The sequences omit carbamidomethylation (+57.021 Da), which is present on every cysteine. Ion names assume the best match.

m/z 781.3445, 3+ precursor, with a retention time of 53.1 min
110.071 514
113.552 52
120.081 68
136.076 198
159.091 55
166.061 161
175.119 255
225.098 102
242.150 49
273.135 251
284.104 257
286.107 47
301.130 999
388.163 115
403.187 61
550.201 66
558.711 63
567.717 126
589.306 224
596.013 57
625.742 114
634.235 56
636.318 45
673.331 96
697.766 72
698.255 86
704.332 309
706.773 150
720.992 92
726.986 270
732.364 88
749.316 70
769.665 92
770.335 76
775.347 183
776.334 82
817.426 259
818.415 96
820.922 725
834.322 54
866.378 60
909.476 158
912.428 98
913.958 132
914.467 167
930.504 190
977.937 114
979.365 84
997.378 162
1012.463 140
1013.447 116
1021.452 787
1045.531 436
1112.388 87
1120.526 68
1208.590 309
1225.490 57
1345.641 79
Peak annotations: 301.13 b2, 1021.45 y17++, 110.07 Imm-H, 1045.53 y9, 1208.59 y10, 704.33 y6, 726.99 y18+++, 817.43 y7, 175.12 y1, 273.14 a2, 589.31 y5, 136.08 Imm-Y, 930.50 y8, 775.35 prec-H2O+++, 997.38 b8, 706.77 b11++, 1012.46 y17-H2O++, 567.72 b9++, 388.16 b3, 977.94 y16++, 225.10 int. HS, 912.43 y15++, 673.33 y11++, 979.37 b8-H2O, 1345.64 y11, 697.77 b11-H2O++, 120.08 Imm-F, 558.71 b9-H2O++, 634.24 b5
Best candidate: YHSMDEFSHYDLLDANTQR
Assignment confidence: 0.99
Monoisotopic mass: 2341.0070 Da
Precursor error: +2.0 ppm
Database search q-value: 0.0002
From protein: Protein-lysine 6-oxidase (Lox, P28301)
Protein's organism: Mus musculus
Observed mass: 2341.012 Da
Peptide ends: one end was not made by the enzyme

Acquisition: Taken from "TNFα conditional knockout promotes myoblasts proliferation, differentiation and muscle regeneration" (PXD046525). Organism: Mus musculus. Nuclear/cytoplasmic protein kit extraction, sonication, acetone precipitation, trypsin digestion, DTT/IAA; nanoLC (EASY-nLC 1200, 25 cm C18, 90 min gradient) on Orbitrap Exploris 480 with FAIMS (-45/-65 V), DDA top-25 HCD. Recorded for this sample: material: primary myoblasts; genotype: floxed control (Tnf flox); time: 2 days differentiation; extract: cytoplasmic protein fraction. The proteins underwent trypsin digestion. The measurements used Orbitrap Exploris 480 as the mass spectrometer and HCD for fragmentation.